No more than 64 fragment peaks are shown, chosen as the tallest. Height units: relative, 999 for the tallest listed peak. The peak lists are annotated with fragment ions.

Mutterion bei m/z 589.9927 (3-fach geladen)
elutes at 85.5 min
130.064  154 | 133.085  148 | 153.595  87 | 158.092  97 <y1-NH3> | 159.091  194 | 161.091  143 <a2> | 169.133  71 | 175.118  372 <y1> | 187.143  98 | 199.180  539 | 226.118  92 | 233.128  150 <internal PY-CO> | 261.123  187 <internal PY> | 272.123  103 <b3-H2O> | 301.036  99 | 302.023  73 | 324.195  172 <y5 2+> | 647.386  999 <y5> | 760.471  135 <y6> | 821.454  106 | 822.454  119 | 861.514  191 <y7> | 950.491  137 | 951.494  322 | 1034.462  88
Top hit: TSTFALTNATLPYIVR (probable, 90%)
Modifications: none | Calculated monoisotopic mass: 1766.9567 Da | Error: -0.2 ppm | Intensity explained: 52% | Bond coverage: 4 of 15 | Protein: Alanine dehydrogenase (ald, A0A0K2G9F4) | Observed mass: 1766.956 Da | Stretches of unproven order: T1-A9, P12-V15

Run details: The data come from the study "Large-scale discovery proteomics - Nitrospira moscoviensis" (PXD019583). Organism of origin: Nitrospira moscoviensis. Recorded for this sample: run type: fraction series; strain: M-1; genome: NZ_CP011801.1; material: cells; medium: NOB mineral salts medium with nitrite; setting: membrane bioreactor, steady state; extract: soluble protein fraction, high pH reversed-phase fractionated; fraction: high pH fraction 7. Digest: trypsin. Measurements were performed with Q Exactive as the instrument.